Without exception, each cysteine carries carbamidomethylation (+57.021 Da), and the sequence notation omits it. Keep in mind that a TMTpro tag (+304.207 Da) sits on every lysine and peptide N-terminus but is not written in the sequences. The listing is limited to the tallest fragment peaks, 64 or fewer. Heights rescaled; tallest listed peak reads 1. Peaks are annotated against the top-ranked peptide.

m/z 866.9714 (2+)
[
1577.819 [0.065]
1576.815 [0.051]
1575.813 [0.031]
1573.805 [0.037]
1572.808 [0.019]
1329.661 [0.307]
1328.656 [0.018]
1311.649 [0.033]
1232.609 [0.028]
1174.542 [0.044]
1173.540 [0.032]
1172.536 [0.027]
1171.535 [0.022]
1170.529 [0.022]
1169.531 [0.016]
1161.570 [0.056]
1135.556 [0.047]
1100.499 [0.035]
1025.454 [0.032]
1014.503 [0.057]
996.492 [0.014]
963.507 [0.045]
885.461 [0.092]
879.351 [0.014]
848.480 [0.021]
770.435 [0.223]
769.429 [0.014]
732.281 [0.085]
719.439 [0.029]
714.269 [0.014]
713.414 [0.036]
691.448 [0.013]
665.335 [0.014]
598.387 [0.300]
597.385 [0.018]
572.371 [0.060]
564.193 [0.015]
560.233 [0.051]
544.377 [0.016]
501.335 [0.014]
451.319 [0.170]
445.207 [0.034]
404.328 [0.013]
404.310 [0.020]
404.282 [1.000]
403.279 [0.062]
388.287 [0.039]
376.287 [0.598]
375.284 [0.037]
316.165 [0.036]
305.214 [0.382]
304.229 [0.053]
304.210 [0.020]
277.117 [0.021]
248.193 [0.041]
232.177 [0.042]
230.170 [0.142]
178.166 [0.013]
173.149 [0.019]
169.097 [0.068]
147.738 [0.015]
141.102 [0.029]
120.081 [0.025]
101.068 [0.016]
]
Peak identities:
y(1) +K 451.319
y(2) +F 598.387
y(3) +D 713.414
y(4) +G 770.435
y(5) +D 885.461
y(6) +E 1014.503
y(7) +F 1161.570
y(8) +A 1232.609
y(9) +P 1329.661
y(9)++ 665.335
b(1) +V 404.282
b(2) +P 501.335
b(3) +A 572.371
b(4) +F 719.439
b(5) +E 848.480
b(6) +D 963.507
b(8) +GD 1135.556
y(6)-H2O 996.492
y(9)-H2O 1311.649
a(1) 376.287
a(3) 544.377
a(4) 691.448
internal-PA-CO 141.102
internal-PA 169.097
internal-FE 277.117
internal-PAF 316.165
internal-PAFE 445.207
internal-PAFED 560.233
immonium F 120.081
whole tag 305.214
ID: VPAFEDGDFK (near certain, 99%)
Mods: only the fixed ones; Calculated monoisotopic mass: 1731.9329 Da; Precursor mass error: -2.7 ppm; Matched intensity: 77%; Cleavages seen: 9 of 9; Neutral mass: 1731.928 Da

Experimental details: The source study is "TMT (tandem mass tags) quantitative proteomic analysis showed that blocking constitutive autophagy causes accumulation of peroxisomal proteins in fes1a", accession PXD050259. Species sampled: Arabidopsis thaliana. The study asks how autophagy contributes to acquired thermotolerance in Arabidopsis lacking the HSP70 co-chaperone FES1a. atg7 and atg7 fes1a seedlings were heat-acclimated, exposed to lethal heat stress and allowed to recover for 24 h, with unstressed seedlings as controls, in three biological replicates. Proteomes were compared by TMT quantitative proteomics. The sample: material: seedlings; medium: MS solid medium. The digesting enzyme was trypsin. Instrument = Q Exactive HF; fragmentation = HCD.